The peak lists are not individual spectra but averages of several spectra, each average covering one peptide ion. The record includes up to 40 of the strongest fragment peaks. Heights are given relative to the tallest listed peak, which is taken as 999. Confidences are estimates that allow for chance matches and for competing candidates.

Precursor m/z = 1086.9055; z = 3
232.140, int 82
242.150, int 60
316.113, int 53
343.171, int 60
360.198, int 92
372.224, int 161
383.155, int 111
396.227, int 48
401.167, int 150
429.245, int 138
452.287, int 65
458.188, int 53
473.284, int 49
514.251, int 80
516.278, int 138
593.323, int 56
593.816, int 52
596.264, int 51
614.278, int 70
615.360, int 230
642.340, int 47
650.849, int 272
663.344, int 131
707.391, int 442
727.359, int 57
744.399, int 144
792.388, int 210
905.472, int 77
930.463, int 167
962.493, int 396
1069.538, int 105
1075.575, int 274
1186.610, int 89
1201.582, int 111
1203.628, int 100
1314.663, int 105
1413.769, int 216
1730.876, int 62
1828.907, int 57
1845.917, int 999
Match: E[Glu->pyro-Glu]FSLVDC[Carbamidomethyl]YLAPLLWRLPQLGIEFSGPGAK
Posterior probability: 90%
Explained intensity: 69%; Bonds covered: 11 of 28; Order taken from the database: E1-R15, P26-K29
Peaks accounted for:
* 242.150 = int(QL)
* 372.224 = y4+
* 396.227 = int(PQLG)
* 429.245 = y5+
* 452.287 = int(LPQL)
* 516.278 = y6+
* 593.323 = y12-H2O++
* 593.816 = y12-H2O++ isotope
* 642.340 = y13-NH3++
* 650.849 = y13++
* 663.344 = y7+
* 707.391 = y14++
* 792.388 = y8+
* 905.472 = y9+
* 962.493 = y10+
* 1075.575 = y11+
* 1186.610 = y12-NH3+
* 1203.628 = y12+
* 1413.769 = y14+
* 1828.907 = b15-NH3+
* 1845.917 = b15+

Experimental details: The sample is from Escherichia coli. Fragmentation was done with HCD.